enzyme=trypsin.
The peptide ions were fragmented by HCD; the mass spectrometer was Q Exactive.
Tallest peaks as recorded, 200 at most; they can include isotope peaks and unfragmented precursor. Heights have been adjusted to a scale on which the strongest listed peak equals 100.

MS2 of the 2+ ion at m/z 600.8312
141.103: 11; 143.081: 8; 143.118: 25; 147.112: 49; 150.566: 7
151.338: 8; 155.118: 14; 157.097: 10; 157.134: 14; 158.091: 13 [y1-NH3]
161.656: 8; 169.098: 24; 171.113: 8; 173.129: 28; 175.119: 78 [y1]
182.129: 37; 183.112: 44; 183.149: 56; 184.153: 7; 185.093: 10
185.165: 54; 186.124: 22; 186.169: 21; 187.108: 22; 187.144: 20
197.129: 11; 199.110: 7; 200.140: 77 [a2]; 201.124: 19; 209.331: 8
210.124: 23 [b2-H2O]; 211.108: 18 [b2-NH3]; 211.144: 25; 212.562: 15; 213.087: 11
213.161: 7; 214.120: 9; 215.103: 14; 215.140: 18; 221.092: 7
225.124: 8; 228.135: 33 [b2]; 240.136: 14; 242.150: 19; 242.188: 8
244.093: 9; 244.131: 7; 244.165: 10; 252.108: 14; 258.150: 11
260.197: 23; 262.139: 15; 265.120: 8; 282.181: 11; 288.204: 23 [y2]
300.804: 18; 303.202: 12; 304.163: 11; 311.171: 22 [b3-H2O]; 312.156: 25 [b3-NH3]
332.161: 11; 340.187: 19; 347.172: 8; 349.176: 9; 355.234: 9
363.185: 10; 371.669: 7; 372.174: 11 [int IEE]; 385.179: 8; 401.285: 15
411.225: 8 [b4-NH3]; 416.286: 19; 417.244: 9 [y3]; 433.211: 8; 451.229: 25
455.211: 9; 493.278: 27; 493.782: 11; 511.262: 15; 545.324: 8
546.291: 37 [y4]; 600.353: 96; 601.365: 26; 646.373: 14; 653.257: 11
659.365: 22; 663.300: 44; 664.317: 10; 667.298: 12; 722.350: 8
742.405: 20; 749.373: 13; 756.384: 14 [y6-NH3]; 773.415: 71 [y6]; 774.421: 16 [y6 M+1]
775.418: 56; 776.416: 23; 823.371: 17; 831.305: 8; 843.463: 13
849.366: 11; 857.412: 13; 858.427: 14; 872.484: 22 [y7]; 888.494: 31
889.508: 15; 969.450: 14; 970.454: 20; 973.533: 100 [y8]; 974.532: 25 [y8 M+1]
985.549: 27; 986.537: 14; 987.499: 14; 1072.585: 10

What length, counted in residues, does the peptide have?
It has 10 residues.

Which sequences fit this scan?
  QVTVNIEELR, high